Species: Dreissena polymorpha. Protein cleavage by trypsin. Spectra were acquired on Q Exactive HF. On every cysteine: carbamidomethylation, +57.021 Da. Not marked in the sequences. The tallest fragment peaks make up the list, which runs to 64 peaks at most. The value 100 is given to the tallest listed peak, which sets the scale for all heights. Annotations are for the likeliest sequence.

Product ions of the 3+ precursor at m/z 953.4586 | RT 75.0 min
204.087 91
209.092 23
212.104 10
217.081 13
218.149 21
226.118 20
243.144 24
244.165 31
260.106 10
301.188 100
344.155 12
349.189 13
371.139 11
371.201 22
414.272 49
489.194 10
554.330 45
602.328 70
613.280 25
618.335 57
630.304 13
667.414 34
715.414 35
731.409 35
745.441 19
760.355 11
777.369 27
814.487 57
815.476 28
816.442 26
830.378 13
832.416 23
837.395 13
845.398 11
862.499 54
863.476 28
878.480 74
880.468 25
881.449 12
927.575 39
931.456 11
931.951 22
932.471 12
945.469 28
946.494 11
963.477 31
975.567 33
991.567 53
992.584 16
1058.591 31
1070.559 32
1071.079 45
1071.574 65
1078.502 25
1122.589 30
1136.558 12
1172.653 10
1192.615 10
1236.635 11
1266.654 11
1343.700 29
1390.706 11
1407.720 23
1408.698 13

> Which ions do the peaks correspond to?
ion	m/z
b2-NH3	226.12
b2	243.14
y2	244.17
y3	301.19
b3	371.20
y4	414.27
y6-CH4SO	554.33
b5-NH3	613.28
y6	618.34
b5	630.30
y7-CH4SO	667.41
y7	731.41
b6-NH3	760.36
b6	777.37
y8-CH4SO	814.49
y8	878.48
b8-H2O	945.47
b8	963.48
y9	991.57
b9	1078.50
y10	1122.59
y11-CH4SO	1172.65
y11	1236.64
y13-NH3	1390.71
y13	1407.72

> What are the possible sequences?
NKQCVFSVDTSNAGNNMLFIGM(+15.99)IGPK
Chance of being right: 0.90
Next best: NKQCVFSVDTSNAGNNM(+15.99)LFIGMIGPK, 0.10

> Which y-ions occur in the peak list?
y2, y3, y4, y6, y7, y8, y9, y10, y11 and y13.

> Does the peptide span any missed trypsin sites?
Yes, 1; the enzyme did not cut after K2.

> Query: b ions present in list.
b2, b3, b5, b6, b8 and b9.